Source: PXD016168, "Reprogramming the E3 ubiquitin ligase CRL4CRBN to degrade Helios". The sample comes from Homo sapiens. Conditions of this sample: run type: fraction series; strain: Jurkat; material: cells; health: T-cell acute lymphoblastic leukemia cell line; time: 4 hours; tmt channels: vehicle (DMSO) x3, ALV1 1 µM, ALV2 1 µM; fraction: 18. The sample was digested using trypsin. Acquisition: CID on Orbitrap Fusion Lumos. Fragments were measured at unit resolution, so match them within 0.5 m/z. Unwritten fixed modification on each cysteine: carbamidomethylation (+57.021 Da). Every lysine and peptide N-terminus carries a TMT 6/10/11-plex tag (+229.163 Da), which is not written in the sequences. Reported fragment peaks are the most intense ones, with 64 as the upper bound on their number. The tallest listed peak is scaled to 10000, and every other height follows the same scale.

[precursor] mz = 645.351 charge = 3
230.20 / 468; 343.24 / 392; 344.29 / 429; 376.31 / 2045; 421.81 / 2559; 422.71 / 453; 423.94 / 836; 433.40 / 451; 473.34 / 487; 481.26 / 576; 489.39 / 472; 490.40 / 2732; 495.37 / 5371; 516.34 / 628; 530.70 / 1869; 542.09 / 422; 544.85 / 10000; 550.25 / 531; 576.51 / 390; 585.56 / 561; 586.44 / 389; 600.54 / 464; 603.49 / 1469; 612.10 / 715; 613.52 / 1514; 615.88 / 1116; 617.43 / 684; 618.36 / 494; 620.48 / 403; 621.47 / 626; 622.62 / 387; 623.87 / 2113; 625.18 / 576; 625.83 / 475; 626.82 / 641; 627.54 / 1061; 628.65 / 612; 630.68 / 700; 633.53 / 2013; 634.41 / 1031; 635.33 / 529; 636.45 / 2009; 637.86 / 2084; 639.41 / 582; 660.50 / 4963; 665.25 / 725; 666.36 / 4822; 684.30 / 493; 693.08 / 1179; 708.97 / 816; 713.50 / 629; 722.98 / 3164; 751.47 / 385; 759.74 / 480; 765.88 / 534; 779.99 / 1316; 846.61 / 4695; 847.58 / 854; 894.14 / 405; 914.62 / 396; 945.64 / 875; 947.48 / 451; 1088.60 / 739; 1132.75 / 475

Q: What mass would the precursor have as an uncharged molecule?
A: 1933.031 Da, calculated as (m/z − 1.00728) × 3.

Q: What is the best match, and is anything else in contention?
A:
* SVCHEFVWGLNK, probability 99%

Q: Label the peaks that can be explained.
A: 376.31 = y1, 490.40 = y2, 603.49 = y3, 660.50 = y4, 846.61 = y5, 423.94 = y5^2+, 945.64 = y6, 576.51 = b3, 713.50 = b4, 421.81 = b5^2+, 495.37 = b6^2+, 1088.60 = b7, 544.85 = b7^2+, 637.86 = b8^2+, 666.36 = b9^2+, 722.98 = b10^2+, 779.99 = b11^2+, 585.56 = y3-H2O, 847.58 = y5 isotope

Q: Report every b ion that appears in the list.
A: b3, b4, b5, b6, b7, b8, b9, b10 and b11.